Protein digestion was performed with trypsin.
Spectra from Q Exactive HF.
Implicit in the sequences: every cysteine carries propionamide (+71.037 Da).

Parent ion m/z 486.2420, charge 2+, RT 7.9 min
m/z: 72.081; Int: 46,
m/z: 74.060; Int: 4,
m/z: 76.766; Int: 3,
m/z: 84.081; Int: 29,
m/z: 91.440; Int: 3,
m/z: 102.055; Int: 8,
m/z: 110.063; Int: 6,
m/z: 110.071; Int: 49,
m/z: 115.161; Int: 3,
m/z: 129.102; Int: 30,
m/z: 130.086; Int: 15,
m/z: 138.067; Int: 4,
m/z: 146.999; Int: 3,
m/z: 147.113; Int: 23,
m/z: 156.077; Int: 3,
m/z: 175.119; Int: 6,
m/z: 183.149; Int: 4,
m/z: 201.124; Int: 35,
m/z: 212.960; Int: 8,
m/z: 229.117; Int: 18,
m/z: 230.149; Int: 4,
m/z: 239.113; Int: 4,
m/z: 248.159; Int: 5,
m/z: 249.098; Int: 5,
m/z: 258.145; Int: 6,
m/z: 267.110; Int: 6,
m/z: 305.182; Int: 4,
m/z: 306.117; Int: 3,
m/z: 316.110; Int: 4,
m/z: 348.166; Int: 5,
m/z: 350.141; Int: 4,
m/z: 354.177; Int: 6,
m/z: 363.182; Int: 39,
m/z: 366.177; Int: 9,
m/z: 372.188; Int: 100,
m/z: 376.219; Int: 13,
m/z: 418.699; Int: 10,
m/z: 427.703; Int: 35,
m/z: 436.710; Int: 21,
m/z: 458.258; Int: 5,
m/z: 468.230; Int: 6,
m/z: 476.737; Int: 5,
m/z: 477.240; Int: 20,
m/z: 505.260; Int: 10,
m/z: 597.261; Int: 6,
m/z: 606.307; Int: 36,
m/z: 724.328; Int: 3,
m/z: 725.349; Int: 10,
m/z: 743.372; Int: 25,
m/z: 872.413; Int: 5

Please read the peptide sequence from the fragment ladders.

With a charge of 2+, the precursor at m/z 486.2420 amounts to 970.469 Da as a neutral molecule.

The y ions, taken from the C-terminus, build up from water plus a proton (19.018):
y1 147.113: +128.095 = K
y2 248.159: +101.046 = T
y3 305.182: +57.023 = G
y4 376.219: +71.037 = A
y5 505.260: +129.041 = E
y6 606.307: +101.047 = T
y7 743.372: +137.065 = H
y8 872.413: +129.041 = E
How far from the last y ion to MH+? 99.06 = V

b-ion ladder, read starting at the N-terminus, from a single proton (1.007):
b2 229.117: +228.110 = a gap that may be D + L/I, or E + V, or M + P (this step gives no order)
b3 366.177: +137.060 = H
b? 724.328: +358.151 = a stretch that the mass alone does not identify
From the last b ion to the whole peptide (MH+ - H2O): 229.14 = a gap that may be K + T (this step gives no order)

Matched to VEHTEAGTK, 970.472 Da calc.

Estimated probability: 0.99
Peak annotations: y7++ (372.19), imm(H) (110.07), imm(V) (72.08), y7-H2O++ (363.18), y6 (606.31), a2 (201.12), y8-H2O++ (427.70), y1-H2O (129.10), imm(K-NH3) (84.08), y7 (743.37), y1 (147.11), y8++ (436.71), precursor-H2O++ (477.24), b2 (229.12), y1-NH3 (130.09), y4 (376.22), y5 (505.26), y7-H2O (725.35), b3 (366.18), imm(E) (102.06), int. EH (267.11), y2 (248.16), int. EH-H2O (249.10), b3-H2O (348.17), y8 (872.41), imm(T) (74.06), int. HT (239.11), y3 (305.18), y2-H2O (230.15), b7 (724.33)